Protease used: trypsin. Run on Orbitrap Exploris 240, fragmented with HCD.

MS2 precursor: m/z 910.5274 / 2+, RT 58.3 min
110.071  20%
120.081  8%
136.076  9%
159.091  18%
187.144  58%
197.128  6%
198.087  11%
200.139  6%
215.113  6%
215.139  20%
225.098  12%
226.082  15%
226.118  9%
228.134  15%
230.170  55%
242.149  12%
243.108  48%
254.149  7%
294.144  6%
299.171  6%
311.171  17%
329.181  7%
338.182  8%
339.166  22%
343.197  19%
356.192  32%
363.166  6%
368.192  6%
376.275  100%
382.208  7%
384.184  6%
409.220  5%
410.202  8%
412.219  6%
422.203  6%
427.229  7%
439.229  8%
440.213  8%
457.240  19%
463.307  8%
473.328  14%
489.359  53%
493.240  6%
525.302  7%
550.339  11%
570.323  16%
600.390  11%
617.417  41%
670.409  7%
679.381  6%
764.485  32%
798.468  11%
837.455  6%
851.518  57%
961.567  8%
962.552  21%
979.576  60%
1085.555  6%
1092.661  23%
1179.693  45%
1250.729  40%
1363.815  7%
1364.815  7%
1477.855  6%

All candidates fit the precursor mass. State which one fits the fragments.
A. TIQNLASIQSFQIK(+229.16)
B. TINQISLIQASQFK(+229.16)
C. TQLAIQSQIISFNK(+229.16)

A.

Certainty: high, 99%
Explained peaks:
- 376.275: y1
- 489.359: y2
- 617.417: y3
- 764.485: y4
- 851.518: y5
- 979.576: y6
- 1092.661: y7
- 1179.693: y8
- 1250.729: y9
- 1363.815: y10
- 1477.855: y11
- 215.139: b2
- 343.197: b3
- 457.240: b4
- 570.323: b5
- 600.390: y3-NH3
- 961.567: y6-H2O
- 962.552: y6-NH3
- 197.128: b2-H2O
- 439.229: b4-H2O
- 440.213: b4-NH3
- 187.144: a2
- 200.139: internal-NL-CO
- 215.113: internal-QN-CO
- 228.134: internal-NL
- 242.149: internal-IQ
- 243.108: internal-QN
- 299.171: internal-NLA
- 311.171: internal-SIQ-H2O
- 329.181: internal-SIQ
- 356.192: internal-IQN
- 363.166: internal-QSF
- 427.229: internal-QNLA
- 120.081: F immonium
- 230.170: whole tag
- 1364.815: y10 isotope